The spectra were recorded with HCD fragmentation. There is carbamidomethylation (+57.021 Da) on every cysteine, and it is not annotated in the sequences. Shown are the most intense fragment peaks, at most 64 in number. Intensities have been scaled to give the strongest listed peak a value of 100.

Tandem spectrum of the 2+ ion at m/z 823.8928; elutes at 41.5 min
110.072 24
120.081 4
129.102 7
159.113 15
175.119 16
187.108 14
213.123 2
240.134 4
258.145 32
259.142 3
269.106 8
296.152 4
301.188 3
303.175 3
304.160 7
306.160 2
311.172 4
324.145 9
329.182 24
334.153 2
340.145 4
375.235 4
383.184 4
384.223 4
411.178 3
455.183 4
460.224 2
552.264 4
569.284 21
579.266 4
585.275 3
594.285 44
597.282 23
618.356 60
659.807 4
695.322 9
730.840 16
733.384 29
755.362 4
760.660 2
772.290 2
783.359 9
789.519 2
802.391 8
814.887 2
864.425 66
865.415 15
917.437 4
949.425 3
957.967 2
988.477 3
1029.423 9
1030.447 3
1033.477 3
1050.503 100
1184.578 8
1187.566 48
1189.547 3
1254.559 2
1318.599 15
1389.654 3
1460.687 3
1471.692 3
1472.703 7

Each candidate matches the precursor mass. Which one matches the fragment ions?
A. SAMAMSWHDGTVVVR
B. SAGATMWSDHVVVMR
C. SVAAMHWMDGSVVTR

Answer: C
Ion types: b and y; matched: 1 for A, 2 for B and 21 for C.

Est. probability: 99%
Annotation: 1050.503 -> y9; 864.425 -> y8; 618.356 -> y6; 1187.566 -> y10; 594.285 -> y10^2+; 258.145 -> b3; 733.384 -> y7; 329.182 -> b4; 110.072 -> imm H; 597.282 -> b6; 569.284 -> a6; 175.119 -> y1; 730.840 -> y13^2+; 1318.599 -> y11; 159.113 -> a2; 187.108 -> b2; 783.359 -> b7; 695.322 -> y12^2+; 324.145 -> internal HW; 1029.423 -> b9; 269.106 -> internal MH; 311.172 -> b4-18; 296.152 -> internal HW-28; 375.235 -> y3; 455.183 -> internal MHW; 240.134 -> b3-18; 340.145 -> internal AMH; 579.266 -> b6-18; 755.362 -> a7; 659.807 -> y11^2+; 411.178 -> internal AAMH; 585.275 -> y10-18^2+; 301.188 -> a4; 1389.654 -> y12; 1033.477 -> y9-17; 259.142 -> y2-17; 1460.687 -> y13; 814.887 -> prec-18^2+; 460.224 -> b5